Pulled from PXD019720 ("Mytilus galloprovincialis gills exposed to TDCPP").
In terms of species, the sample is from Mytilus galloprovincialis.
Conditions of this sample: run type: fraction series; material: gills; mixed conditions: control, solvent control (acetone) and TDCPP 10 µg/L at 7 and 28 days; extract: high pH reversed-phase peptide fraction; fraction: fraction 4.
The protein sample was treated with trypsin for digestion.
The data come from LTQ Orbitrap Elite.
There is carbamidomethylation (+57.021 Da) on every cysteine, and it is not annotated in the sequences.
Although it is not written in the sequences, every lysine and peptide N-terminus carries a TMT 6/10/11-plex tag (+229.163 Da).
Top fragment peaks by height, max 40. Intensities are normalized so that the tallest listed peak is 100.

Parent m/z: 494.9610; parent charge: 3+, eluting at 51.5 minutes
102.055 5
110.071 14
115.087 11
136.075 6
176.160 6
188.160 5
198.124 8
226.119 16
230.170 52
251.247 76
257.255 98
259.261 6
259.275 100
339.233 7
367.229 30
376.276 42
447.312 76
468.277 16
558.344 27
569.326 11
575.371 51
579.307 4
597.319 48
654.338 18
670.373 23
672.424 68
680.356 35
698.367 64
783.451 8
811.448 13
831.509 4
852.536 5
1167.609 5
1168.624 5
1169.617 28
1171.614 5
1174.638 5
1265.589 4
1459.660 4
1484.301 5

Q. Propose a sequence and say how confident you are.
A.
- HTETLPQAK | almost certain

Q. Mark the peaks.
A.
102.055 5 immonium E
110.071 14 immonium H
115.087 11 n/a
136.075 6 n/a
176.160 6 n/a
188.160 5 n/a
198.124 8 int. PQ-CO
226.119 16 int. PQ
230.170 52 cleaved tag
251.247 76 n/a
257.255 98 n/a
259.261 6 n/a
259.275 100 n/a
339.233 7 a(1)
367.229 30 b(1)
376.276 42 y(1)
447.312 76 y(2)
468.277 16 b(2)
558.344 27 y(3)-NH3
569.326 11 a(3)
575.371 51 y(3)
579.307 4 b(3)-H2O
597.319 48 b(3)
654.338 18 n/a
670.373 23 a(4)
672.424 68 y(4)
680.356 35 b(4)-H2O
698.367 64 b(4)
783.451 8 a(5)
811.448 13 b(5)
831.509 4 n/a
852.536 5 n/a
1167.609 5 n/a
1168.624 5 n/a
1169.617 28 n/a
1171.614 5 n/a
1174.638 5 n/a
1265.589 4 n/a
1459.660 4 n/a
1484.301 5 n/a

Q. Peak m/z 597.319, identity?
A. At m/z 597.319 the ion is b(3), which denotes the first 3 residues (HTE), charge 1+.

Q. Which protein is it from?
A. Collagen, type VI, alpha (MGAL_10B022863, A0A8B6H779), residues 5479 to 5487.

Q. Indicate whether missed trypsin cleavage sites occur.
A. The peptide contains none.